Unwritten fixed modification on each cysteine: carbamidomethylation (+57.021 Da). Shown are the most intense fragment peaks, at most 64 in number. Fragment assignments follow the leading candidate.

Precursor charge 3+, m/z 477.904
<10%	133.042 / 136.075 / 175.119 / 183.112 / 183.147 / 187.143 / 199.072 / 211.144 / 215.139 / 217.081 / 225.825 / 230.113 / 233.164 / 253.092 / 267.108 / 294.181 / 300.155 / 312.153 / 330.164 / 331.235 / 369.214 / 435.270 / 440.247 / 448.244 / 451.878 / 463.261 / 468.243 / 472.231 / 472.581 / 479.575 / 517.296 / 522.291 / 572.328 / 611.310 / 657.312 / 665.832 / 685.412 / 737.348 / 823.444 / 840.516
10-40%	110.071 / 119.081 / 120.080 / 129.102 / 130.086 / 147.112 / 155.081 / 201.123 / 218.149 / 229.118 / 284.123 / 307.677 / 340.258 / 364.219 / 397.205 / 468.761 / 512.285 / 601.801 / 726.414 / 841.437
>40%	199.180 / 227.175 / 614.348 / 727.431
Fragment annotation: 175.119 (y1); 435.270 (y3); 572.328 (y4); 685.412 (y5); 601.801 (y9^2+); 665.832 (y10^2+); 230.113 (b2); 657.312 (y10-NH3^2+); 472.231 (precursor-NH3^3+); 110.071 (immonium H); 120.080 (immonium F); 133.042 (immonium C(cam))
What it could be: {"TQDECILHFLR": "90%"}
Modified residues: only the fixed ones; Formula: C62H98N18O19S; Matched intensity: 14%; Cleavages seen: 6 of 10; Measured neutral mass: 1430.690 Da

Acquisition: The sample was sourced from Homo sapiens. Sample conditions: strain: Expi293F; material: purified recombinant PBAF complex bound to acetylated nucleosome; treatment: DSS cross-linking with ADP-BeF3. Proteins were proteolysed with trypsin. The instrument in this experiment was Q Exactive; ions were fragmented by HCD.